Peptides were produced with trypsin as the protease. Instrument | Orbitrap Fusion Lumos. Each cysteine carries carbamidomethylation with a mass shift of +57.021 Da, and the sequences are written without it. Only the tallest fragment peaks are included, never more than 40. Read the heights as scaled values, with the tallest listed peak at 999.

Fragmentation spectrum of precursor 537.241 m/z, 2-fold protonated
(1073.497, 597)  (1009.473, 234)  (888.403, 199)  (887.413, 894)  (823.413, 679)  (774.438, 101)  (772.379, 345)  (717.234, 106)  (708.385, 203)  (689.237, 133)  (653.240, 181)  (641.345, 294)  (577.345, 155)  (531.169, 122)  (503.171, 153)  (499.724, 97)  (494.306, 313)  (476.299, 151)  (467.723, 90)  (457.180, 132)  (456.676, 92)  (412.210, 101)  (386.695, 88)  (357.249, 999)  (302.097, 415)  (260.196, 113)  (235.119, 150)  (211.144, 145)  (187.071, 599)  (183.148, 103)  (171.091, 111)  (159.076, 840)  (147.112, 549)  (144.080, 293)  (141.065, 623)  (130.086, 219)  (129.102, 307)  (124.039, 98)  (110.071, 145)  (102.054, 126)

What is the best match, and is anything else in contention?
GEDMM(ox)HPLK - 98%

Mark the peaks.
102.054	immonium E
110.071	immonium H
129.102	y1-H2O
130.086	y1-NH3
147.112	y1
159.076	a2
183.148	PL-CO internal
187.071	b2
211.144	PL internal
235.119	HP internal
260.196	y2
302.097	b3
357.249	y3
386.695	y6^2
476.299	y4-H2O
494.306	y4
499.724	y8-H2O^2
531.169	DMM(ox)H internal
577.345	y5-CH4SO
641.345	y5
689.237	a6
708.385	y6-CH4SO
717.234	b6
772.379	y6
823.413	y7-CH4SO
887.413	y7

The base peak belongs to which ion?
Ion y3 is the peak at m/z 357.249: the last 3 residues (PLK), charge 1+.